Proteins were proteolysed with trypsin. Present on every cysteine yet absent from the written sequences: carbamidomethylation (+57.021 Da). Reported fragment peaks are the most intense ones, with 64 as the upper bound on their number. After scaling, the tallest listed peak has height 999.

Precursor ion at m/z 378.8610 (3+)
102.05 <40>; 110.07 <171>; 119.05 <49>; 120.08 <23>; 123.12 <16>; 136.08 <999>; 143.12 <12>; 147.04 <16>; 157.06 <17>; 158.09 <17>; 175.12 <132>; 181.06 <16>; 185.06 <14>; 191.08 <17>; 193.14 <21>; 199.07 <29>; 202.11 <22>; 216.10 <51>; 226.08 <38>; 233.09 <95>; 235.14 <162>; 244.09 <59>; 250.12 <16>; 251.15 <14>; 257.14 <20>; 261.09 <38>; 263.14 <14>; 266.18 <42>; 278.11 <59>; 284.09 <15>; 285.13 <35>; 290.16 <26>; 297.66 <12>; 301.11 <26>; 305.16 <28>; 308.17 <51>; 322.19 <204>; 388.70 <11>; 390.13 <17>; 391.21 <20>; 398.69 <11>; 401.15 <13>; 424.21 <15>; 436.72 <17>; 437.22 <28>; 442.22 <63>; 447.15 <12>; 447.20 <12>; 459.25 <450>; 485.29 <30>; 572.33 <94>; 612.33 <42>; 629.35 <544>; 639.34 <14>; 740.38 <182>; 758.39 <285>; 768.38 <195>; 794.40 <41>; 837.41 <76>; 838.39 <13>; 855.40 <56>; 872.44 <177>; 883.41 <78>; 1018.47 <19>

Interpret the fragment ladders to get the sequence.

From precursor m/z 378.8610 and charge 3+, the neutral mass comes to 1133.561 Da.

From a start of water plus a proton (19.018), the y ions read from the C-terminal end:
y1 175.12: +156.10 = R
y2 322.19: +147.07 = F
y3 459.25: +137.06 = H
y4 572.33: +113.08 = L/I
y5 629.35: +57.02 = G
y6 758.39: +129.04 = E
y7 872.44: +114.05 = N
Interval from the last y ion to the full peptide (MH+): 262.13 = possibly V + Y (order not shown)

Combined: (262.13 Da)NEGLHFR. These steps give only the mass of each gap. Read L as L or I.

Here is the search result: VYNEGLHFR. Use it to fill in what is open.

The gap of 262.13 is VY, calculated 262.132.
Its calculated mass is 1133.562 Da, and the precursor gives 1133.561.

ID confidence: 99%
Explained peaks:
mz,ion
102.05,immonium E
110.07,immonium H
120.08,immonium F
136.08,immonium Y
158.09,y_1-17
175.12,y_1
216.10,internal NE-28
226.08,internal NE-18
235.14,a_2
244.09,internal NE
250.12,internal YN-28
251.15,internal LH
257.14,internal HF-28
263.14,b_2
278.11,internal YN
285.13,internal HF
301.11,internal NEG
305.16,y_2-17
308.17,internal GLH
322.19,y_2
436.72,y_7^2
442.22,y_3-17
459.25,y_3
572.33,y_4
612.33,y_5-17
629.35,y_5
740.38,y_6-18
758.39,y_6
855.40,y_7-17
872.44,y_7
1018.47,y_8-17